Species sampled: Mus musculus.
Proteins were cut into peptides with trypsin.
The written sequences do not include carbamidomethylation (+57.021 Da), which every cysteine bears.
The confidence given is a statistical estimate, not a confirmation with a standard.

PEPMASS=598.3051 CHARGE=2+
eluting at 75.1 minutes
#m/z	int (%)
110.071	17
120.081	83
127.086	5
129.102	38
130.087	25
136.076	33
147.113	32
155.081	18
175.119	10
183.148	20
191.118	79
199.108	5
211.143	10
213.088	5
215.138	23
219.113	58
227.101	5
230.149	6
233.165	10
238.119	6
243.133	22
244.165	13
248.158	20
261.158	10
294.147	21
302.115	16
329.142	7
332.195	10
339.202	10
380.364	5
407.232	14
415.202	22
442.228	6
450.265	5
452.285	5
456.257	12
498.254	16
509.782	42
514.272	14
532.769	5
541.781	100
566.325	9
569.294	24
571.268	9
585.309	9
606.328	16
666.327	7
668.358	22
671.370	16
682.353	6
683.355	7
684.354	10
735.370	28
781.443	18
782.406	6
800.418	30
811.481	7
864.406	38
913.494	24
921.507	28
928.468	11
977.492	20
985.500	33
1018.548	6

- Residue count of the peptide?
  It contains 10 residues.

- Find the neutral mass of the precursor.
  The calculation (m/z − 1.00728) × 2 returns 1194.596 Da.

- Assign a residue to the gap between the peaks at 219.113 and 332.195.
  Spacing 113.082 -> leucine or isoleucine (L/I), residue mass 113.084.

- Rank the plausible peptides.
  {"AFLEEAQIM[+15.9949]K": "99%"}

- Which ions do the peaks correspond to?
  147.11: y1 | 294.15: y2 | 407.23: y3 | 606.33: y5 | 735.37: y6 | 864.41: y7 | 977.49: y8 | 219.11: b2 | 332.20: b3 | 129.10: y1-H2O | 130.09: y1-NH3 | 230.15: y2-CH4SO | 671.37: y6-CH4SO | 800.42: y7-CH4SO | 913.49: y8-CH4SO | 985.50: b9-CH4SO | 191.12: a2 | 329.14: internal EAQ | 442.23: internal EAQI | 120.08: imm F

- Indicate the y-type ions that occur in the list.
  y1, y2, y3, y5, y6, y7 and y8.

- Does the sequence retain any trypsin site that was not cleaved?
  Missed cleavages: none.